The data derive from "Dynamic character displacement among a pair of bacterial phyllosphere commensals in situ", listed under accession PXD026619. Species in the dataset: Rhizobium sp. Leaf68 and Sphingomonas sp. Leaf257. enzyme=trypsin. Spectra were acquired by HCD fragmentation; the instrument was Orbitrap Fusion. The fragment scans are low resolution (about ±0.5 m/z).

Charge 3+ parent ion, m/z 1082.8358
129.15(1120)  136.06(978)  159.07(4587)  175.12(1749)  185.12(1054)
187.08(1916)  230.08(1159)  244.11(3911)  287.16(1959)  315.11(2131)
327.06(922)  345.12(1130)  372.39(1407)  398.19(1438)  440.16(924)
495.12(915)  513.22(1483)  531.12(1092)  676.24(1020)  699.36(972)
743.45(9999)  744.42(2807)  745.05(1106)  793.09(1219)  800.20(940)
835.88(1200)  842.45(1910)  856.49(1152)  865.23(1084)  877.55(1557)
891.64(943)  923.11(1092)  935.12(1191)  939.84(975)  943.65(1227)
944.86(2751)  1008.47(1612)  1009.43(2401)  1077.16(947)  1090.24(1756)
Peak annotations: 175.12 [y_1 +R], 743.45 [y_7], 372.39 [y_7^2], 842.45 [y_8 +V], 943.65 [y_9 +T], 877.55 [y_15^2], 935.12 [y_16^2 +D], 1008.47 [y_17^2 +F], 1090.24 [y_18^2 +Y], 187.08 [b_2 +SV], 244.11 [b_3 +G], 315.11 [b_4 +A], 531.12 [b_6 +TD], 398.19 [b_5-H2O], 513.22 [b_6-H2O], 676.24 [b_7-H2O], 159.07 [a_2], 287.16 [a_4], 1077.16 [precursor-H2O^3], 136.06 [Imm-Y], 744.42 [y_7 iso1]
Possible peptides:
- SVGATDYN[Deamidated]GTTYFDRTNYFETVPTAALDR (likely)
- SVGATDYNGTTYFDRTNYFETVPTAALDR selected as M+1 (long shot)
Precursor neutral mass: 3245.486 Da